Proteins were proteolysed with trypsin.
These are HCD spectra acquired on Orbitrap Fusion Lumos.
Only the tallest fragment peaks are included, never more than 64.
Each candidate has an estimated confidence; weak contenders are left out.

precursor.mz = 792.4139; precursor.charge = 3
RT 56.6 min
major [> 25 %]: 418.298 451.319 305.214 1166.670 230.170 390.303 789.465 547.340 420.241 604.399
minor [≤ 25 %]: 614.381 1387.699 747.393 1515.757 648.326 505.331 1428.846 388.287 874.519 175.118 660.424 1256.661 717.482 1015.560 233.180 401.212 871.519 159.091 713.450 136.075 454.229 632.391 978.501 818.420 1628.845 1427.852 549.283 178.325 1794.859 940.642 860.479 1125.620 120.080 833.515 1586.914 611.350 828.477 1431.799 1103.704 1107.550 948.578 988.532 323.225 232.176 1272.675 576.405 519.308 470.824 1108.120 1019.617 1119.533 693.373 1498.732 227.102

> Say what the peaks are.
175.118 [y1] | 401.212 [y3] | 833.515 [y4] | 1125.620 [y6] | 1256.661 [y7] | 1387.699 [y8] | 1515.757 [y9] | 1628.845 [y10] | 978.501 [y14^2] | 420.241 [b1] | 648.326 [b4] | 747.393 [b5] | 860.479 [b6] | 988.532 [b7] | 1498.732 [y9-NH3] | 136.075 [imm. Y] | 305.214 [whole tag]

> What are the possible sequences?
(+304.21)-N(+0.98)GGNVLQMMYEK(+304.21)PER (0.99)